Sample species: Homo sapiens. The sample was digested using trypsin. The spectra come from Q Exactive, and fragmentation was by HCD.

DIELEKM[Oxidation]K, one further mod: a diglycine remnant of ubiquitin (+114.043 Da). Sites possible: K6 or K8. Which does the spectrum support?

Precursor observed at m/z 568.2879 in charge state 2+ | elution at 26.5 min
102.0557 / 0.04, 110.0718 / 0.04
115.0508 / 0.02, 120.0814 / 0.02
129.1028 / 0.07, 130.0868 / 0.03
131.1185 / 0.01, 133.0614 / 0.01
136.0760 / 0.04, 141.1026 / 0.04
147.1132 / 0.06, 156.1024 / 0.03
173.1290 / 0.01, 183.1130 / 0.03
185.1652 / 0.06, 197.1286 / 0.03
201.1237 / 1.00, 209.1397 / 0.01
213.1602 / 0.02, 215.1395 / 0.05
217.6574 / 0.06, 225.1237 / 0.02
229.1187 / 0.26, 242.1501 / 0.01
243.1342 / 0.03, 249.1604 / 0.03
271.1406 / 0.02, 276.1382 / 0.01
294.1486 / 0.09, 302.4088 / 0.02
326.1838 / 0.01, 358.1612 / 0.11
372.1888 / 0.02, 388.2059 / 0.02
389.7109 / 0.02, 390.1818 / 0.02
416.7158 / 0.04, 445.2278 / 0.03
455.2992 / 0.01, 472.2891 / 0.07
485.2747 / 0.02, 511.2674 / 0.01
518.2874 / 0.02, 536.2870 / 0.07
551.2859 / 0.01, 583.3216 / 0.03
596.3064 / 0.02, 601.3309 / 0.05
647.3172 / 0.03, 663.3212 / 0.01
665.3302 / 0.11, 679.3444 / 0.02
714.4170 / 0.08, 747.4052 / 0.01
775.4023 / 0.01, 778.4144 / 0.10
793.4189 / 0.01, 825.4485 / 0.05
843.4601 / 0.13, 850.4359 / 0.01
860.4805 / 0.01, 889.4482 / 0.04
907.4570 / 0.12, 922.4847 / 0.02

Checked against y1 at 147.1132 and y2 at 294.1486: K6 fits, no fit for K8. The modification is placed on K6, which gives DIELEK[GG]M[Oxidation]K.

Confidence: 0.99
Fragment annotation:
a2: 201.1237
b2: 229.1187
y6-CH4SO: 843.4601
y6: 907.4570
b3: 358.1612
y4: 665.3302
y5: 778.4144
y2: 294.1486
y5-CH4SO: 714.4170
y1-H2O: 129.1028
y3: 536.2870
y3-CH4SO: 472.2891
y1: 147.1132
y4-CH4SO: 601.3309
int IE-CO: 215.1395
E immonium: 102.0557
y6-H2O: 889.4482
y1-NH3: 130.0868
y6-H2O++: 445.2278
y4-H2O: 647.3172
int IE: 243.1342
int IE-H2O: 225.1237
int LEK[GG]: 485.2747
int K[GG]M[Oxidation]: 390.1818
int EK[GG]: 372.1888
y5++: 389.7109
y2-H2O: 276.1382